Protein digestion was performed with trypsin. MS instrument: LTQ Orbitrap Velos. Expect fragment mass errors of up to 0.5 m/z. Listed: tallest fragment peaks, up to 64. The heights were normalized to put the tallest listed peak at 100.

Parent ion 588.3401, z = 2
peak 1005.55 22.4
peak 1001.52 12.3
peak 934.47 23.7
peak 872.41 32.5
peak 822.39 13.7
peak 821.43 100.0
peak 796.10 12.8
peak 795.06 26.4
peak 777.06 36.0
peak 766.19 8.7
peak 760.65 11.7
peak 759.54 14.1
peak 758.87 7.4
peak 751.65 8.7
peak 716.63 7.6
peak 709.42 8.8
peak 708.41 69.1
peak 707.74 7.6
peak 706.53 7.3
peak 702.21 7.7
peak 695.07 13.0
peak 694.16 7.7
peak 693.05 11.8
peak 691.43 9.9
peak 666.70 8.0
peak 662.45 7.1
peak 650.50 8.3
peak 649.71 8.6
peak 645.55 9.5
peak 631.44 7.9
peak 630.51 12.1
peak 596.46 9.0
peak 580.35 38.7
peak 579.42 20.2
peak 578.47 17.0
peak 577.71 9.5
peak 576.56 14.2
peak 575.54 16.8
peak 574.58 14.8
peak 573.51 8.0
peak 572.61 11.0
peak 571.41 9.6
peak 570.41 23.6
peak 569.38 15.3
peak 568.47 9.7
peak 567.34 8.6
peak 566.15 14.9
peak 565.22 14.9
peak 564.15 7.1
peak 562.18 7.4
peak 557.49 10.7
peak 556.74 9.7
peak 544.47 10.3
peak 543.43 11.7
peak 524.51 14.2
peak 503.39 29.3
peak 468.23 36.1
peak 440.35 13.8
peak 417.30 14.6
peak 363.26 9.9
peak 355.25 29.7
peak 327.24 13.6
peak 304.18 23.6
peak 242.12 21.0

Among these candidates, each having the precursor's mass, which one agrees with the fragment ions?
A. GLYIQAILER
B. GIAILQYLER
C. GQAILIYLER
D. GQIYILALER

The answer is B, GIAILQYLER. Match counts for b and y ions: 8 for A, 15 for B, 8 for C and 6 for D.

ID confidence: very high, 99%
Peaks accounted for:
242.12: b3
304.18: y2
327.24: a4
355.25: b4
417.30: y3
440.35: a5
468.23: b5 or y7(2+)
503.39: y8(2+)
562.18: y4-18
580.35: y4
596.46: b6
708.41: y5
709.42: y5 M+1
759.54: b7
821.43: y6
822.39: y6 M+1
872.41: b8
934.47: y7
1001.52: b9
1005.55: y8